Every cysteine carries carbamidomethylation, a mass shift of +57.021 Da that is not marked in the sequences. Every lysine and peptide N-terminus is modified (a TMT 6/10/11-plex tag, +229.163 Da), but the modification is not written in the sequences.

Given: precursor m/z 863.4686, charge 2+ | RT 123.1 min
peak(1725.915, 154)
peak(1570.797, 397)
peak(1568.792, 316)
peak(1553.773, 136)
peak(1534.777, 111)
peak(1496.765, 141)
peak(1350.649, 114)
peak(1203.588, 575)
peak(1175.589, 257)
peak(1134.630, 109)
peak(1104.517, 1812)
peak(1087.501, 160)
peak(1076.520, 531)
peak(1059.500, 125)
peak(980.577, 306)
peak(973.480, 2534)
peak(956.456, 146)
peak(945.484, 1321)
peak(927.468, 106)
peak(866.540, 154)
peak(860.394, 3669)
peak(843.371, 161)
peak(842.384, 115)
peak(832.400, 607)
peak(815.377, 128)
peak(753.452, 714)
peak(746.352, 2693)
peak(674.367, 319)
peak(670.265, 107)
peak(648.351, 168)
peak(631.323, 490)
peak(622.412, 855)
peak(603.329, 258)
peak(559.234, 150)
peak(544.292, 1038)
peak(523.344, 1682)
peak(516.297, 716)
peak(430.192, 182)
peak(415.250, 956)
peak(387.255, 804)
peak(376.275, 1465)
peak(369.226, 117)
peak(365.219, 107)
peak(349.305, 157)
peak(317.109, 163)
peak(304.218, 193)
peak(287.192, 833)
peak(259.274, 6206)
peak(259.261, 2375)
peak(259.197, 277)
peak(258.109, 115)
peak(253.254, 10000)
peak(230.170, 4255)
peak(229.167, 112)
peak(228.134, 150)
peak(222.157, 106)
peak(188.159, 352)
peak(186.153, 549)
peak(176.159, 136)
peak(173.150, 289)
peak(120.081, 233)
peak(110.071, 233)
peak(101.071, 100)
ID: GQESDNLMVFK
How sure: near certain
Mods: only the fixed ones; Calculated monoisotopic mass: 1724.9173 Da; Error: +3.1 ppm; Intensity explained: 57%; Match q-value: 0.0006; Source protein: EF-hand domain-containing protein (MGAL_10B077379, A0A8B6GMK6); Precursor neutral mass: 1724.923 Da
Annotated peaks:
230.170: tag ion
860.394: b6
746.352: b5
973.480: b7
1104.517: b8
523.344: y2
376.275: y1
945.484: a7
544.292: b3
415.250: b2
622.412: y3
287.192: b1
387.255: a2
516.297: a3
753.452: y4
832.400: a6
1203.588: b9
1076.520: a8
631.323: b4
980.577: y6
259.197: a1
603.329: a4
1175.589: a9
120.081: imm F
430.192: int. SDNL
317.109: int. SDN
843.371: b6-NH3
1087.501: b8-NH3
866.540: y5
1725.915: p
228.134: int. NL
956.456: b7-NH3
258.109: int. QE
842.384: b6-H2O
1350.649: b10
101.071: imm Q

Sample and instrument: Species sampled: Mytilus galloprovincialis. Experimental condition: run type: fraction series; material: hemocytes; tmt mix: 5 control and 5 Vibrio splendidus infected pools; fraction: high pH fraction 5. Proteolysis was carried out with trypsin. MS instrument: LTQ Orbitrap Elite.